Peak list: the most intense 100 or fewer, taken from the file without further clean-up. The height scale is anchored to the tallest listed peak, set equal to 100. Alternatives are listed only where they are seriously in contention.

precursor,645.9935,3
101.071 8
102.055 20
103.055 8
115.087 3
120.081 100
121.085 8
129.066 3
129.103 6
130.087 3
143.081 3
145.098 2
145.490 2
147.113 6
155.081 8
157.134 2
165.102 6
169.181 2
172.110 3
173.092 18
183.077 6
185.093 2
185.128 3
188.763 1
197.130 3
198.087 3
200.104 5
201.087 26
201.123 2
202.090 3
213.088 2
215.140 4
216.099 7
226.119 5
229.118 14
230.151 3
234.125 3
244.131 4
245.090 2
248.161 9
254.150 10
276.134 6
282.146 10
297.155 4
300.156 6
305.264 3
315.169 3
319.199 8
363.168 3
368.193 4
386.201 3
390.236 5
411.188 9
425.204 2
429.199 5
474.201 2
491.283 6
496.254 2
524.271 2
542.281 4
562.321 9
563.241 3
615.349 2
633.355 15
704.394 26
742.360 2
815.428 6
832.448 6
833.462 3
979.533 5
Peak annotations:
101.071	imm Q
102.055	a1
115.087	AA-CO internal
120.081	imm F
121.085	imm F+i
129.103	y1-H2O
130.087	y1-NH3
143.081	AA internal
147.113	y1
157.134	IA-CO internal
172.110	QA-CO internal
173.092	a2
183.077	b2-H2O
185.128	IA internal
198.087	TN-H2O internal
200.104	QA internal
201.087	b2
201.123	VE-CO internal
202.090	b2+i
216.099	TN internal
226.119	AAT-H2O internal
229.118	VE internal
230.151	y2-H2O
244.131	AAT internal
248.161	y2
276.134	FQ internal
282.146	b3-H2O
300.156	b3
315.169	AAAT internal
319.199	y3
363.168	TNF internal
390.236	y4
411.188	b4-H2O
429.199	b4
491.283	y5
524.271	b5-H2O
542.281	b5
562.321	y6
615.349	y7-H2O
633.355	y7
704.394	y8
742.360	b7
815.428	y9-NH3
832.448	y9
Best hit: Q[+0.9840]AVEIAETNFQAAATAATK (confidence 99%)
Monoisotopic mass: 1934.9585 Da; Mass error: +0.1 ppm; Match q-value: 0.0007; Precursor neutral mass: 1934.959 Da; Residues the ladder does not order: Q1-A2, A6-E7, T8-F10

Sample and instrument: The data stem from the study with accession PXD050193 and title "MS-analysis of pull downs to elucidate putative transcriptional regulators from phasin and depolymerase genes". Species sampled: Cupriavidus necator H16. Recorded for this sample: strain: Re2058/pCB113 (derived from H16); material: promoter pull-down eluate from crude protein extract; medium: mineral salts medium with canola oil and urea; treatment: promoter DNA pull-down. Peptides were produced with trypsin as the protease. Spectra were acquired on Q Exactive HF. Peaks come from MaxQuant's processed lists, in which most multiply charged fragments are given as 1+.